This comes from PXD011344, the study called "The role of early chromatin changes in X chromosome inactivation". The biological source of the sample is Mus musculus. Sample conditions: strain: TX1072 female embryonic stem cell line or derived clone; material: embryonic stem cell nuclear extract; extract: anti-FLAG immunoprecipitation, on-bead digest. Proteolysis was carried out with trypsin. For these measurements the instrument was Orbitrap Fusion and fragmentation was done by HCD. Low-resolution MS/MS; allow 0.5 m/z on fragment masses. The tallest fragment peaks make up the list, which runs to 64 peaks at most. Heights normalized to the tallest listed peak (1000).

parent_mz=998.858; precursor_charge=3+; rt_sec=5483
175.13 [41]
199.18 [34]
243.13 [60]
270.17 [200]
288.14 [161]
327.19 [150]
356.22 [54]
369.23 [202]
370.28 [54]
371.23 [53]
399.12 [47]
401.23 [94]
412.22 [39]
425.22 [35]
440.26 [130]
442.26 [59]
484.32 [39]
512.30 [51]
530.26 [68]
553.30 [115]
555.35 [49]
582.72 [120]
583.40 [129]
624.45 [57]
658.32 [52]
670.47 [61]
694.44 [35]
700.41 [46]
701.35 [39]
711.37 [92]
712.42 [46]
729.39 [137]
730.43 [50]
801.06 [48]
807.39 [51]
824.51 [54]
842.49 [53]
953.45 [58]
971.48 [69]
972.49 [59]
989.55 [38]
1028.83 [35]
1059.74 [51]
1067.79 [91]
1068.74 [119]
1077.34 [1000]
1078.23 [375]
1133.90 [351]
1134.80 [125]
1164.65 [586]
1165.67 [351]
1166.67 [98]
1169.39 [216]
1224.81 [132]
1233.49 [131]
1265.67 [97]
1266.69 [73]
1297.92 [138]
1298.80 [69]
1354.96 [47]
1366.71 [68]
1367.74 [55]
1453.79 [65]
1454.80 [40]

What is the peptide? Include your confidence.
SSILEQALPNDILFSTTPPYHSTLPPR - 99%

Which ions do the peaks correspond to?
369.23 (y3) | 583.40 (y5) | 670.47 (y6) | 807.39 (y7) | 1164.65 (y10) | 582.72 (y10(2+)) | 1265.67 (y11) | 1366.71 (y12) | 1453.79 (y13) | 801.06 (y14(2+)) | 971.48 (y17(2+)) | 1028.83 (y18(2+)) | 1077.34 (y19(2+)) | 1133.90 (y20(2+)) | 1169.39 (y21(2+)) | 1233.49 (y22(2+)) | 1297.92 (y23(2+)) | 288.14 (b3) | 401.23 (b4) | 530.26 (b5) | 658.32 (b6) | 729.39 (b7) | 842.49 (b8) | 953.45 (y8-NH3) | 270.17 (b3-H2O) | 512.30 (b5-H2O) | 711.37 (b7-H2O) | 824.51 (b8-H2O) | 370.28 (y3 13C) | 730.43 (b7 13C) | 1165.67 (y10 13C) | 1266.69 (y11 13C) | 1367.74 (y12 13C) | 1454.80 (y13 13C)

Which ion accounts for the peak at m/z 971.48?
mz=971.48; ion=y17(2+); description=the last 17 residues (DILFSTTPPYHSTLPPR), charge 2+

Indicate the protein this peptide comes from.
Signal-induced proliferation-associated 1-like protein 2 (Sipa1l2, Q80TE4), residues 1506 to 1532.

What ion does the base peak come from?
The ion y19(2+) accounts for m/z 1077.34: the last 19 residues (PNDILFSTTPPYHSTLPPR), charge 2+.